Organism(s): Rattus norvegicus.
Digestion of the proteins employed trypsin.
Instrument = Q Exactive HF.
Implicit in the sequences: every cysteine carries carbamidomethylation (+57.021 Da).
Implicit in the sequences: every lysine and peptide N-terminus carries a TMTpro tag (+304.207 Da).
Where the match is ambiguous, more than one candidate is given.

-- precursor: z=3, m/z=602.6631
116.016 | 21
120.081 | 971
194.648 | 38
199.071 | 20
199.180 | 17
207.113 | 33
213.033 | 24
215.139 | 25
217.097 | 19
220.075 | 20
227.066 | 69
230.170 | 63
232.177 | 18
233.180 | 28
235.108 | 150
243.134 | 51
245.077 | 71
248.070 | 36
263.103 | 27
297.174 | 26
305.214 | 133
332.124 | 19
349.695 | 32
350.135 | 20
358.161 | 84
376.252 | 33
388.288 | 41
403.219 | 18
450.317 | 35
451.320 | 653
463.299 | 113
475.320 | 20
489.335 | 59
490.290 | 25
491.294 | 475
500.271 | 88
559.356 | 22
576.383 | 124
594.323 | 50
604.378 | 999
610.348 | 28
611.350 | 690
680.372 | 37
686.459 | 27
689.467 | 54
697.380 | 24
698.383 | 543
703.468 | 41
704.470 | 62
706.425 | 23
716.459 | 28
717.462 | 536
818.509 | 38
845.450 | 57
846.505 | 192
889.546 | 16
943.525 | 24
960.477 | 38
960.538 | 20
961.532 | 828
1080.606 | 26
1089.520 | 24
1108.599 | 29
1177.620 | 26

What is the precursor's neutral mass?
The expression (m/z − 1.00728) × 3 evaluates to 1804.967 Da.

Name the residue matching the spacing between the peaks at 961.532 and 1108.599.
The residue matching the gap of 147.067 is phenylalanine (F), residue mass 147.068.

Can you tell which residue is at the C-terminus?
Lysine [K].

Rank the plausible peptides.
WLLEDFSCK
Match probability: 99%
Competing matches: none found

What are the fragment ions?
451.32 y1 +K; 611.35 y2 +C; 698.38 y3 +S; 349.70 y3++; 845.45 y4 +F; 960.48 y5 +D; 1089.52 y6 +E; 491.29 b1 +W; 604.38 b2 +L; 717.46 b3 +L; 846.51 b4 +E; 961.53 b5 +D; 1108.60 b6 +F; 594.32 y2-NH3; 680.37 y3-H2O; 943.53 b5-H2O; 1177.62 b7-H2O; 463.30 a1; 576.38 a2; 689.47 a3; 818.51 a4; 1080.61 a6; 207.11 internal FS-CO; 215.14 internal LE-CO; 217.10 internal FS-H2O; 220.08 internal SC-CO; 227.07 internal ED-H2O; 235.11 internal FS; 243.13 internal LE; 245.08 internal ED; 248.07 internal SC; 263.10 internal DF; 332.12 internal DFS-H2O; 350.14 internal DFS; 358.16 internal LED; 120.08 imm F; 305.21 intact tag

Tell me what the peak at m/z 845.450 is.
For m/z 845.450, the assignment is y4: the last 4 residues (FSCK), charge 1+.

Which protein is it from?
Prosaposin receptor GPR37 (Gpr37, Q9QYC6), residues 317 to 325.

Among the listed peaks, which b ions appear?
b1, b2, b3, b4, b5 and b6.

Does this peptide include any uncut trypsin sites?
The peptide contains none.